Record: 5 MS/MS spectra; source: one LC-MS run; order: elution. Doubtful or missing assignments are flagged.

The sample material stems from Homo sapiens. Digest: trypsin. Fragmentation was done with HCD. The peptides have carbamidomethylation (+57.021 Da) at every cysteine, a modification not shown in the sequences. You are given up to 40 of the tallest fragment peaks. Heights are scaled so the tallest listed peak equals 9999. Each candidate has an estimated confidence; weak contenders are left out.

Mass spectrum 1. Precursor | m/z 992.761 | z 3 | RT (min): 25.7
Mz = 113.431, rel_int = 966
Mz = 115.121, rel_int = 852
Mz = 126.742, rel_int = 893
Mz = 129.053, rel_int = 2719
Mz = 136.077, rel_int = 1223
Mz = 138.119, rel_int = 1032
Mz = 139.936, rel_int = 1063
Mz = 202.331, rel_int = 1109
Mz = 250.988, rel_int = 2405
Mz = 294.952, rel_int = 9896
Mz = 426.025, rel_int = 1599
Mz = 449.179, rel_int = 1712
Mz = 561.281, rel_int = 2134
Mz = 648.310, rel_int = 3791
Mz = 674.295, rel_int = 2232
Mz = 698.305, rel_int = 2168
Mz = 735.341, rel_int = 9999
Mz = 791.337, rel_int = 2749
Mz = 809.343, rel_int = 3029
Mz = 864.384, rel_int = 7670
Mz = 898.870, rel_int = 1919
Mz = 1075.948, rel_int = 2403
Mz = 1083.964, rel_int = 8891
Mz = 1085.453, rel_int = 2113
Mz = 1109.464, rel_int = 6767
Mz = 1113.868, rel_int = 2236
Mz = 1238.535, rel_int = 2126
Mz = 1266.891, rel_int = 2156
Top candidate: QSSYSQQPYNNQGQQQNMESSGSQGGR picked at isotope +1
Reliability: tentative
Competing matches: n/a
Annotation: 136.077 [imm. Y]; 561.281 [y6]; 648.310 [y7]; 674.295 [y13-H2O^2]; 735.341 [y8]; 791.337 [b7-H2O]; 809.343 [b7]; 864.384 [y9]; 1083.964 [y20^2]; 1109.464 [y11]

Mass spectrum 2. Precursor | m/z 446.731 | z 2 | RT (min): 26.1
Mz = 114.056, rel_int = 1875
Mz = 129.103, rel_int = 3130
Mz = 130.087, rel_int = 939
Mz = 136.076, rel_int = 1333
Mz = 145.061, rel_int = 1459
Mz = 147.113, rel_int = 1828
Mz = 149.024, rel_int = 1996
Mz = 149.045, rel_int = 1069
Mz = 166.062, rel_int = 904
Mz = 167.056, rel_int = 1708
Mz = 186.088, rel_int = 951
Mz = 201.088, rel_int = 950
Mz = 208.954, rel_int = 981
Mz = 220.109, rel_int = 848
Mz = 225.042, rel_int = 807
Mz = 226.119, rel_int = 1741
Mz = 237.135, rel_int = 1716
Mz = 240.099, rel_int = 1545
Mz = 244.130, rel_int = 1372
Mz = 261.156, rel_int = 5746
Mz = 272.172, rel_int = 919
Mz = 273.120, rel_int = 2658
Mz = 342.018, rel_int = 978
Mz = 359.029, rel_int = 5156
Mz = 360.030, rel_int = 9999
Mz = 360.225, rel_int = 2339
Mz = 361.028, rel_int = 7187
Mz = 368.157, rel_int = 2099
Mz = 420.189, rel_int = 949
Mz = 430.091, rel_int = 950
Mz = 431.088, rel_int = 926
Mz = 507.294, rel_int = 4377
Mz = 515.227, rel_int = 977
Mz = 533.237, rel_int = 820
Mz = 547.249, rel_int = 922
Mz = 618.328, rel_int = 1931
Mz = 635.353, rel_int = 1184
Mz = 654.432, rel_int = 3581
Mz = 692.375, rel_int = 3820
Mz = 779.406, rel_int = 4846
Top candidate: (ac)-ASGQFVNK
Reliability: confident
Competing matches: n/a
Organism: Homo sapiens
Residues the ladder does not order: none
Annotation: 114.056 [b1]; 129.103 [y1-H2O]; 130.087 [y1-NH3]; 145.061 [internal-SG]; 147.113 [y1]; 186.088 [internal-GQ]; 201.088 [b2]; 240.099 [b3-H2O]; 244.130 [y2-NH3]; 261.156 [y2]; 273.120 [internal-SGQ]; 360.225 [y3]; 368.157 [b4-H2O]; 420.189 [internal-SGQF]; 507.294 [y4]; 515.227 [b5-H2O]; 533.237 [b5]; 618.328 [y5-NH3]; 635.353 [y5]; 692.375 [y6]; 779.406 [y7]

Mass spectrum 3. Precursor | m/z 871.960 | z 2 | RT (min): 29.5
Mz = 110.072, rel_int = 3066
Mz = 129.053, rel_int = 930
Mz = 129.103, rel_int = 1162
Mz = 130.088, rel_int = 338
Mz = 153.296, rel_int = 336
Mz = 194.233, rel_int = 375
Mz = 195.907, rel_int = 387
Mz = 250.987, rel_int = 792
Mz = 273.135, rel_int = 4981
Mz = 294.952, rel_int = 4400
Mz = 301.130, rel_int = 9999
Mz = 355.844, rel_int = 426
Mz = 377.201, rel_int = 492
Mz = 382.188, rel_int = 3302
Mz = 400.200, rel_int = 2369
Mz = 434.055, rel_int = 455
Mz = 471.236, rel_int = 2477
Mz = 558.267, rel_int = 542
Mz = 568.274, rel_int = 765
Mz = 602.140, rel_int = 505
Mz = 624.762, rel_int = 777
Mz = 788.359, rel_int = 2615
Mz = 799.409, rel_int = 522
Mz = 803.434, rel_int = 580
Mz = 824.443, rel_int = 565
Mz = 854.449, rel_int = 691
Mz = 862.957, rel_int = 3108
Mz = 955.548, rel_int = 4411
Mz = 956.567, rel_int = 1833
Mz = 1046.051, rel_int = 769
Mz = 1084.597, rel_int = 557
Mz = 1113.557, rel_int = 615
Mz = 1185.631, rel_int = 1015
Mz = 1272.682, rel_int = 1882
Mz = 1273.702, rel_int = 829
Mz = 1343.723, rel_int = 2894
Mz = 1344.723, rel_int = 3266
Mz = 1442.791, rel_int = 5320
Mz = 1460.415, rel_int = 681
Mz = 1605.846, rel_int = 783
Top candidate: HYVASTEPQLNDLKK
Reliability: confident
Competing matches: n/a
Organism: Homo sapiens
Residues the ladder does not order: P8-K15
Annotation: 110.072 [imm. H]; 129.103 [y1-H2O]; 130.088 [y1-NH3]; 273.135 [a2]; 301.130 [b2]; 382.188 [b3-H2O]; 400.200 [b3]; 471.236 [b4]; 558.267 [b5]; 568.274 [internal-PQLND]; 788.359 [b7]; 803.434 [y14^2]; 862.957 [parent-H2O^2]; 955.548 [y8]; 1084.597 [y9]; 1185.631 [y10]; 1272.682 [y11]; 1343.723 [y12]; 1344.723 [y12+i]; 1442.791 [y13]; 1605.846 [y14]

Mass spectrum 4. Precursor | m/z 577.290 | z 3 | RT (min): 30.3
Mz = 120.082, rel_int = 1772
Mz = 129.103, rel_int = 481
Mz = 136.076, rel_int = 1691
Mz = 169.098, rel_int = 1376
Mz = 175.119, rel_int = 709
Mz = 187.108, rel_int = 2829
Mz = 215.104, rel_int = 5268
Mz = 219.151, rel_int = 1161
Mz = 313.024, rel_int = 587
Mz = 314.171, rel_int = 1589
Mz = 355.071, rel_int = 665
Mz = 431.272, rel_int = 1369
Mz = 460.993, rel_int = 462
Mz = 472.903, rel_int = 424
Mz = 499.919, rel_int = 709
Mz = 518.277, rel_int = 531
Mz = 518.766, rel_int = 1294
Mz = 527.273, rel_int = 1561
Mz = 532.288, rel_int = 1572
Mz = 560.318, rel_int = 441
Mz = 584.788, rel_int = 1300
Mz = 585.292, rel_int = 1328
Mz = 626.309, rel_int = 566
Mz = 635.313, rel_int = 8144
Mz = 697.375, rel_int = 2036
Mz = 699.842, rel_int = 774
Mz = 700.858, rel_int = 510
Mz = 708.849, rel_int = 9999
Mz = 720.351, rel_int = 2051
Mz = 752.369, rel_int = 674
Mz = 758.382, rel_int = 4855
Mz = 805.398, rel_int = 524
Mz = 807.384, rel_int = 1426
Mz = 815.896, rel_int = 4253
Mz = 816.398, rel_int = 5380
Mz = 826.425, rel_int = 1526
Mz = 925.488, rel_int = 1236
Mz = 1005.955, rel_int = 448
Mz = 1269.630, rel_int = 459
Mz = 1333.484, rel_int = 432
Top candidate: VDVFTDQVEHEKQR
Reliability: confident
Competing matches: n/a
Organism: Homo sapiens
Residues the ladder does not order: K12-Q13
Annotation: 120.082 [imm. F]; 175.119 [y1]; 187.108 [a2]; 215.104 [b2]; 314.171 [b3]; 431.272 [y3]; 472.903 [y11^3]; 518.277 [y8-H2O^2]; 518.766 [y8-NH3^2]; 527.273 [y8^2]; 560.318 [y4]; 584.788 [y9^2]; 585.292 [y9^2+i]; 626.309 [y10-H2O^2]; 635.313 [y10^2]; 697.375 [y5]; 699.842 [y11-H2O^2]; 708.849 [y11^2]; 758.382 [y12^2]; 807.384 [y13-NH3^2]; 815.896 [y13^2]; 816.398 [y13^2+i]; 826.425 [y6]; 925.488 [y7]; 1269.630 [y10]

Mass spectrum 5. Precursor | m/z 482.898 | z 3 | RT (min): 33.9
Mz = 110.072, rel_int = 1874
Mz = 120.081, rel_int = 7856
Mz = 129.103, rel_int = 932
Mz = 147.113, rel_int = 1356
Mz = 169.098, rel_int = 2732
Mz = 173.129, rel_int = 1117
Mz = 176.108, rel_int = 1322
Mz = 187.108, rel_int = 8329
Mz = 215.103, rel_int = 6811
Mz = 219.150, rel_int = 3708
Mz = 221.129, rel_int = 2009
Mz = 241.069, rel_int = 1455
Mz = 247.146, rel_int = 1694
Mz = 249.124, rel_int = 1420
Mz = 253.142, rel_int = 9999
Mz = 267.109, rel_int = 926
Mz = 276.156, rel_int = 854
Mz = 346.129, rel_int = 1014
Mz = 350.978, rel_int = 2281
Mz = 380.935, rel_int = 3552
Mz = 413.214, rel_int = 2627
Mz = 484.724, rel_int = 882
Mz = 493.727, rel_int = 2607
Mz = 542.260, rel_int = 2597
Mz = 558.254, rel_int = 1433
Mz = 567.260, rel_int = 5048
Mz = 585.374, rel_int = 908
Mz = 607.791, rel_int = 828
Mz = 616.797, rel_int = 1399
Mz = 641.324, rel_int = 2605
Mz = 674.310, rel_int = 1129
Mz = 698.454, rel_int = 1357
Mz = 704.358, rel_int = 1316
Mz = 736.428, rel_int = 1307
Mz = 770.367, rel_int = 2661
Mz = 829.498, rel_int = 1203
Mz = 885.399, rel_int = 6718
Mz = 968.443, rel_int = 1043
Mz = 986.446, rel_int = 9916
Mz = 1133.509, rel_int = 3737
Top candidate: VDVFTDQ(deam)VEHEK
Reliability: confident
Competing matches: n/a
Organism: Homo sapiens
Residues the ladder does not order: none
Annotation: 110.072 [imm. H]; 120.081 [imm. F]; 129.103 [y1-H2O]; 147.113 [y1]; 187.108 [a2]; 215.103 [b2]; 219.150 [internal-VF-CO]; 221.129 [internal-FT-CO]; 247.146 [internal-VF]; 249.124 [internal-FT]; 267.109 [internal-EH]; 276.156 [y2]; 413.214 [y3]; 484.724 [y8-H2O^2]; 493.727 [y8^2]; 542.260 [y4]; 558.254 [y9-H2O^2]; 567.260 [y9^2]; 607.791 [y10-H2O^2]; 616.797 [y10^2]; 641.324 [y5]; 674.310 [y11^2]; 770.367 [y6]; 885.399 [y7]; 968.443 [y8-H2O]; 986.446 [y8]; 1133.509 [y9]